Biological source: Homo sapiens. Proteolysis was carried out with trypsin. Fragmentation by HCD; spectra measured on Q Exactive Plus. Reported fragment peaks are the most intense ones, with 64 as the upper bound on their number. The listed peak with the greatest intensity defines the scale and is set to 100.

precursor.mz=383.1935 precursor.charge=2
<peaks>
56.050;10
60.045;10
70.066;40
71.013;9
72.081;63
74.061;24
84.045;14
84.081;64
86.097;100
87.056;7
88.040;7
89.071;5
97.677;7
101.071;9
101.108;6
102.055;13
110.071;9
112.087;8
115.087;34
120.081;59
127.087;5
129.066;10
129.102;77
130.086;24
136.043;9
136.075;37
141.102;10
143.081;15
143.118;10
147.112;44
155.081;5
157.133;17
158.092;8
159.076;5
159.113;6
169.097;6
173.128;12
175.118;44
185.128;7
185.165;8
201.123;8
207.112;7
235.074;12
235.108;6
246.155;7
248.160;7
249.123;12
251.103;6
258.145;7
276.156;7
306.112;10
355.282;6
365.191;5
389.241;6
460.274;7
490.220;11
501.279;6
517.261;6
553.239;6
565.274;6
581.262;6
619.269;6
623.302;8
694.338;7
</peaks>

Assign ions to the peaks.
84.045  imm. E-H2O
84.081  imm. K-NH3
86.097  imm. L/I
101.108  imm. K
102.055  imm. E
115.087  a2+
129.102  y1-H2O+
130.086  y1-NH3+
143.081  b2+
147.112  y1+
258.145  y2-H2O+
276.156  y2+
306.112  b3+
389.241  y3+
460.274  y4+
619.269  b6+
623.302  y5+
694.338  y6+

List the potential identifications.
AAM[+31.9898]ALEK
Estimated confidence: highly likely

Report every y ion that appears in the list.
y1, y2, y3, y4, y5 and y6.

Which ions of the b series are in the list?
b2, b3 and b6.

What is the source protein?
Ferritin light chain (FTL, P02792), residues 99 to 105.

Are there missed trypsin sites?
No site was missed.